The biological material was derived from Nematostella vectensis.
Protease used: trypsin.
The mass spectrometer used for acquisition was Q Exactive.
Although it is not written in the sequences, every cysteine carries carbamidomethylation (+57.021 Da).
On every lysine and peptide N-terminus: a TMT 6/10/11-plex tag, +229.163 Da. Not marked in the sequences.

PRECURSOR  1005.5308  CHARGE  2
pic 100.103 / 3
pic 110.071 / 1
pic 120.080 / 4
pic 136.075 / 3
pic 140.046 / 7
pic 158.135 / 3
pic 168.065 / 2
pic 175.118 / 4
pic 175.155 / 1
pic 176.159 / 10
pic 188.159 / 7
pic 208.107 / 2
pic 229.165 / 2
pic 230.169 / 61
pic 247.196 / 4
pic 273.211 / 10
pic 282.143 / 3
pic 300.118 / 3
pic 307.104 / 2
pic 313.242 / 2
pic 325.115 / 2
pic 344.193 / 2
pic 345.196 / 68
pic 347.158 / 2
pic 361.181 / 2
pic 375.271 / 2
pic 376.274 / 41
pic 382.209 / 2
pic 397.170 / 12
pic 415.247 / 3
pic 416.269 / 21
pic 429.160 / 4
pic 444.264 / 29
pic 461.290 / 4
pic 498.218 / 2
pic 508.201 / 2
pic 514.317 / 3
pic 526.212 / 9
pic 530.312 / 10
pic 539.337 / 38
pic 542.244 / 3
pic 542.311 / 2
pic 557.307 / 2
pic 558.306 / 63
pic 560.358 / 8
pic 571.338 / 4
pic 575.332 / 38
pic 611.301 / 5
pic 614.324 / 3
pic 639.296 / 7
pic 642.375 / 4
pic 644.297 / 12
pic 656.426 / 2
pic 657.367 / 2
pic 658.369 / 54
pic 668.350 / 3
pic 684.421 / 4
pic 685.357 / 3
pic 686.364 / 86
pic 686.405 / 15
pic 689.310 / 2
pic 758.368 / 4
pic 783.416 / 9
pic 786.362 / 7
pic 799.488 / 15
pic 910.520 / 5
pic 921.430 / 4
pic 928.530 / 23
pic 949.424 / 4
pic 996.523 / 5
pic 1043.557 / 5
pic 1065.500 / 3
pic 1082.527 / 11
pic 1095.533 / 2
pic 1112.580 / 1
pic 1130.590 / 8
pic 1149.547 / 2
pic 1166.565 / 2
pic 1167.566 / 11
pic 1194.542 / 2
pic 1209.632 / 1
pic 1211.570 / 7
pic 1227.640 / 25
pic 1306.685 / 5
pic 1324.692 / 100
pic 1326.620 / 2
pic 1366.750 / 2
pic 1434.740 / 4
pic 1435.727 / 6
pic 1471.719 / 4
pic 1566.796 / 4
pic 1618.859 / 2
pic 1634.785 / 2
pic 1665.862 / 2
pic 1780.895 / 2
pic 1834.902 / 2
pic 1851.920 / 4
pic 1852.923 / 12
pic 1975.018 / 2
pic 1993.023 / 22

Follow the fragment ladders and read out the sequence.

With m/z 1005.5308 and charge 2+, the precursor has a neutral mass of 2009.047 Da.

y series read C-terminus first; origin at water plus a proton (19.018):
y1 376.274: +357.256 = K(+229.16)
y2 539.337: +163.063 = Y
y3 686.405: +147.068 = F
y4 799.488: +113.083 = L/I
y5 928.530: +129.042 = E
y6 1043.557: +115.027 = D
y7 1130.590: +87.033 = S
y8 1227.640: +97.050 = P
y9 1324.692: +97.052 = P
y11 1566.796: +242.104 = tentatively N + Q, order unknown
y12 1665.862: +99.066 = V
Step from the final y ion to the whole peptide (MH+): 344.19 = D with the terminal +229.16

b series, read from the N-terminus, beginning at a proton (1.007):
b1 345.196: +344.189 = D with the terminal +229.16
b2 444.264: +99.068 = V
b3 558.306: +114.042 = N
b4 686.364: +128.058 = Q
b5 783.416: +97.052 = P
b? 1082.527: +299.111 = an unassigned stretch
b? 1211.570: +129.043 = E
b? 1471.719: +260.149 = tentatively F + L/I, order unknown
b? 1634.785: +163.066 = Y
End of the b ladder to MH+ - H2O: 357.26 = K(+229.16)

DVNQPPSDELFYK matches; calculated mass 2009.051 Da. Caveat: nothing in these steps tells L from I.

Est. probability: 99%
Annotated peaks: F immonium 120.08, Y immonium 136.08, whole tag 230.17, int PPS 282.14, int PSD 300.12, b1 345.20, y1 376.27, int PPSD 397.17, a2 416.27, int PSDE 429.16, b2 444.26, int PPSDE 526.21, a3 530.31, y2 539.34, int PSDEL 542.24, b3 558.31, y8²⁺ 614.32, int PPSDEL 639.30, a4 658.37, b4-H2O 668.35, b4 686.36, y3 686.41, int PSDELF 689.31, b5 783.42, y4 799.49, y5-H2O 910.52, y5 928.53, precursor-H2O²⁺ 996.52, y6 1043.56, b8-NH3 1065.50, b8 1082.53, y7-H2O 1112.58, y7 1130.59, b9-NH3 1194.54, y8-H2O 1209.63, b9 1211.57, y8 1227.64, y9-H2O 1306.69, y9 1324.69, y10-H2O 1434.74, y10-NH3 1435.73, b11 1471.72, y11 1566.80, b12 1634.79, y12 1665.86